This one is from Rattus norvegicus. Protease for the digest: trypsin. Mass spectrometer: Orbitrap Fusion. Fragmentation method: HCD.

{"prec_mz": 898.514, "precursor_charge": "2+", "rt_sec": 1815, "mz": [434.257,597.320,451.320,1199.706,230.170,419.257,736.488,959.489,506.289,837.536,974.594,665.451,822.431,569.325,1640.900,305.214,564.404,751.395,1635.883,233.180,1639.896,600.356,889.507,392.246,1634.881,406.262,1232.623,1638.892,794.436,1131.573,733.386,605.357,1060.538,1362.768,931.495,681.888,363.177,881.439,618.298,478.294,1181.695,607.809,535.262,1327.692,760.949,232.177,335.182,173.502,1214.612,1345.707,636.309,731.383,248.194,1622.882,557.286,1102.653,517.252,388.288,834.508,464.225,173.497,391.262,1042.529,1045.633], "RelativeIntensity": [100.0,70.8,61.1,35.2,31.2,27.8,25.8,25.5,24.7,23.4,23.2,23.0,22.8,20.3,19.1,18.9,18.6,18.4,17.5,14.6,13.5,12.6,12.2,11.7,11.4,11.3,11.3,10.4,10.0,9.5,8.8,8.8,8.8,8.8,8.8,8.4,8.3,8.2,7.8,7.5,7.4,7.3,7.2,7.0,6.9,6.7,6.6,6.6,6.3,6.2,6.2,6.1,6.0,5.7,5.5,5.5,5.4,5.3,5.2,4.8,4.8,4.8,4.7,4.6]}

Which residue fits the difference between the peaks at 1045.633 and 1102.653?
A gap of 57.020 fits glycine (G), residue mass 57.021.

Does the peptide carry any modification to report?
Yes, this peptide has a TMTpro tag on the N-terminus and a TMTpro tag on K11.

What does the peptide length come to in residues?
11 amino acid residues.

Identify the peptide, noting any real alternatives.
* [TMTpro]-EYPGAHTATIK[TMTpro] (99%)

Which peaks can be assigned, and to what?
451.320 (y1), 564.404 (y2), 665.451 (y3), 736.488 (y4), 837.536 (y5), 974.594 (y6), 1045.633 (y7), 1102.653 (y8), 1199.706 (y9), 600.356 (y9^2), 1362.768 (y10), 681.888 (y10^2), 434.257 (b1), 597.320 (b2), 751.395 (b4), 822.431 (b5), 959.489 (b6), 1060.538 (b7), 1131.573 (b8), 1232.623 (b9), 1345.707 (b10), 1181.695 (y9-H2O), 733.386 (b4-H2O), 1042.529 (b7-H2O), 557.286 (b8-H2O^2), 1214.612 (b9-H2O), 607.809 (b9-H2O^2), 1327.692 (b10-H2O), 406.262 (a1), 569.325 (a2), 794.436 (a5), 931.495 (a6), 889.507 (parent-H2O^2), 363.177 (PGAH internal), 464.225 (PGAHT internal), 535.262 (PGAHTA internal), 305.214 (intact tag)

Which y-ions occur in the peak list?
y1, y2, y3, y4, y5, y6, y7, y8, y9 and y10.

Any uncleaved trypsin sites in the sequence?
It has none.